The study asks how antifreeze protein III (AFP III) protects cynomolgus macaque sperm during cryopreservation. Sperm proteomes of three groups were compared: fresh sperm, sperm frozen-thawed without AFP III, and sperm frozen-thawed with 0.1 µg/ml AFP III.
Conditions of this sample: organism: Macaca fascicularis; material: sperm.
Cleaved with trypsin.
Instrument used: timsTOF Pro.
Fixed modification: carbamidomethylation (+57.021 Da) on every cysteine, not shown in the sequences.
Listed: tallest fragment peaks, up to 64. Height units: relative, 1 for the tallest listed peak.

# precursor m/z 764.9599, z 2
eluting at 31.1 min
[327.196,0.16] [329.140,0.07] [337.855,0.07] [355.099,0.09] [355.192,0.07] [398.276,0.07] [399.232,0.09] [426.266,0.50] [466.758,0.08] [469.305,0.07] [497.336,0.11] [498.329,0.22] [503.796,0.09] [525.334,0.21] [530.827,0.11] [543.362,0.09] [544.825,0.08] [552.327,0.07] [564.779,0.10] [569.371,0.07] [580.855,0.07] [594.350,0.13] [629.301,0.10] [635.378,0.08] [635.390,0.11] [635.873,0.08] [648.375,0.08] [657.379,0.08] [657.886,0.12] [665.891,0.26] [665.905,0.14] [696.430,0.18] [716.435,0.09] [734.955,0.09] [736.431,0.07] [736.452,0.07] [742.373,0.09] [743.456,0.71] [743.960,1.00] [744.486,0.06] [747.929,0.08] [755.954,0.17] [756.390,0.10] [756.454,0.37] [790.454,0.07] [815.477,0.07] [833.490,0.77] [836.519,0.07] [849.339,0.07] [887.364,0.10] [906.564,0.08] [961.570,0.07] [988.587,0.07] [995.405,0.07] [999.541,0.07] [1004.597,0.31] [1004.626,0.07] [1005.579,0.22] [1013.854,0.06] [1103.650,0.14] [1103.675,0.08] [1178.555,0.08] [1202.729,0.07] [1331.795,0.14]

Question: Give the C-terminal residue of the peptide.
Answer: Arginine, written R.

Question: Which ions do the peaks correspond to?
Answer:
m/z 498.329: y4
m/z 736.452: y6 +HT
m/z 833.490: y7 +P
m/z 1004.597: y8 +K[+43.0058]
m/z 1103.675: y9 +V
m/z 552.327: y9^2+
m/z 1202.729: y10 +V
m/z 665.905: y11^2+ +Q
m/z 327.196: b3 +VVQ
m/z 426.266: b4 +V
m/z 525.334: b5 +V
m/z 696.430: b6 +K[+43.0058]
m/z 815.477: y7-H2O
m/z 657.379: y11-NH3^2+
m/z 398.276: a4
m/z 755.954: p-H2O^2+
m/z 756.454: p-NH3^2+
m/z 657.886: y11-NH3^2+ isotope

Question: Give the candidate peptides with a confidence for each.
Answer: VVQVVK[+43.0058]PHTPLIR
Estimated confidence: 90%
Runners-up: n/a

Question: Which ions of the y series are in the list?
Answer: y4, y6, y7, y8, y9, y10 and y11.

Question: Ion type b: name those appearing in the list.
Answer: b3, b4, b5 and b6.